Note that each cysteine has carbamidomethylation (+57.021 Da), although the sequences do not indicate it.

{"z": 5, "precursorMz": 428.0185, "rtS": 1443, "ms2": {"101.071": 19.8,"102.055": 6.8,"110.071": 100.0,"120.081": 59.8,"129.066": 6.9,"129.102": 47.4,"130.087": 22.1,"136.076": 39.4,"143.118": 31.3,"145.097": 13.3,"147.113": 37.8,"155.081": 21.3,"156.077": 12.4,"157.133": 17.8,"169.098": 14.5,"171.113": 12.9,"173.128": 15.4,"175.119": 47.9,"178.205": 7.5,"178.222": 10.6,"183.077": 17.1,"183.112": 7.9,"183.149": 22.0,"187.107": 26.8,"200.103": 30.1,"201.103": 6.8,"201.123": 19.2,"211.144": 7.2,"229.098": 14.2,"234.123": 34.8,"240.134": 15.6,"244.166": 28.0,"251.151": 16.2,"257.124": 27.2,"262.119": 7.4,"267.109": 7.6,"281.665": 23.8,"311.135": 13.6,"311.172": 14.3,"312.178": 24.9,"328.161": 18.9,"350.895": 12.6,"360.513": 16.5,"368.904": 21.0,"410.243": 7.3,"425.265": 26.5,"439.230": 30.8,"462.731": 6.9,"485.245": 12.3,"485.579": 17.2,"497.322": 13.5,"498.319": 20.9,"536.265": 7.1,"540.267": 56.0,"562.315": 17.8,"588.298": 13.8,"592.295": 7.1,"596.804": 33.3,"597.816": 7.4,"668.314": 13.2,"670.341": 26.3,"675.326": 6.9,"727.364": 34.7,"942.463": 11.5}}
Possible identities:
1. AQGAANGINFLHENHHIHR (secure, 99%)
Elemental formula: C92H138N34O26; Precursor error: +1.9 ppm; Intensity explained: 58%; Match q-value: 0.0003; Residues the ladder does not order: A1-Q2, A5-I8, E13-H15
Interpreted peaks:
mz,ion
101.071,imm Q
102.055,imm E
110.071,imm H
120.081,imm F
129.066,internal GA
143.118,internal GI-CO
171.113,internal GI
175.119,y1
183.077,b2-NH3
200.103,b2
201.103,b2 isotope
234.123,internal NF-CO
251.151,internal LH
257.124,b3
262.119,internal NF
267.109,internal HE
281.665,y4 2+
311.135,b4-NH3
312.178,y2
328.161,b4
360.513,y8 3+
425.265,y3
462.731,y7-H2O 2+
485.245,y11 3+
485.579,y11 3+ isotope
540.267,y8 2+
562.315,y4
588.298,y9-NH3 2+
596.804,y9 2+
670.341,y10 2+
727.364,y11 2+
942.463,y7

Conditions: Recorded for this sample: run type: standard; material: synthetic tryptic peptide pool. Acquired on Orbitrap Fusion ETD with HCD. Material: synthetic peptides.